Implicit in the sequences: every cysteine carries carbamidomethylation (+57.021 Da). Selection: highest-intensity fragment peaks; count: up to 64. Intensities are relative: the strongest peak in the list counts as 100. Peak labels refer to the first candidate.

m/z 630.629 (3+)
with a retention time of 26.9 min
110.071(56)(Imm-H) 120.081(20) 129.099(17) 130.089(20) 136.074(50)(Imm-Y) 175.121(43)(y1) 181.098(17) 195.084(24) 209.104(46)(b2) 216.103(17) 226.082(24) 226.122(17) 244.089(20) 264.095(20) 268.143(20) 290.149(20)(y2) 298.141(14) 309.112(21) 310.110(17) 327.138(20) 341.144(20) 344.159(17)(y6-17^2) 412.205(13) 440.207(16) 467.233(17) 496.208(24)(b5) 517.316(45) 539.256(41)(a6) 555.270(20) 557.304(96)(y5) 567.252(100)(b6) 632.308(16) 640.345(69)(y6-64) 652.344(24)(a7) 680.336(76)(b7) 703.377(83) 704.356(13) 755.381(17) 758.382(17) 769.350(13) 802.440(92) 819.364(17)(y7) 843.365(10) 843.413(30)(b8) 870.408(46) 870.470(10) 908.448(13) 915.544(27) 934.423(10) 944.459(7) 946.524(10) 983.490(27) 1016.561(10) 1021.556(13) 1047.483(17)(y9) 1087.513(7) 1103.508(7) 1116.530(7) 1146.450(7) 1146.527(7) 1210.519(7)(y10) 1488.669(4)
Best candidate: HATGEAIYLDDM(ox)PAVDR
Certainty: almost certain, 99%
Modified residues: oxidation on M12; Elemental formula: C80H124N22O29S; Monoisotopic mass: 1888.8625 Da; Share of listed intensity explained: 45%; Bonds covered: 9 of 16; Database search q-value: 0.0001; From protein: aldehyde oxidase (AOX1, A0A5F9DKC9); Species: Oryctolagus cuniculus; Observed mass: 1888.865 Da; Stretches of unproven order: H1-A2, T3-E5, L9-D10, D11-M12, P13-V15

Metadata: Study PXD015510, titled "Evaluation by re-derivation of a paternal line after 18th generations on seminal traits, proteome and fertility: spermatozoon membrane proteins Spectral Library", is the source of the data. The sample was prepared from Oryctolagus cuniculus cuniculus. The study asks whether 18 generations of selection for daily growth in a paternal rabbit line changed seminal traits, seminal plasma and sperm proteome, and fertility, comparing two groups re-derived from vitrified embryos. This dataset is the spectral library for spermatozoon membrane proteins, built from a pool of all membrane samples. Sample details: strain: paternal line R; material: spermatozoa. Digestion was done with trypsin. Spectra were acquired on TripleTOF 5600.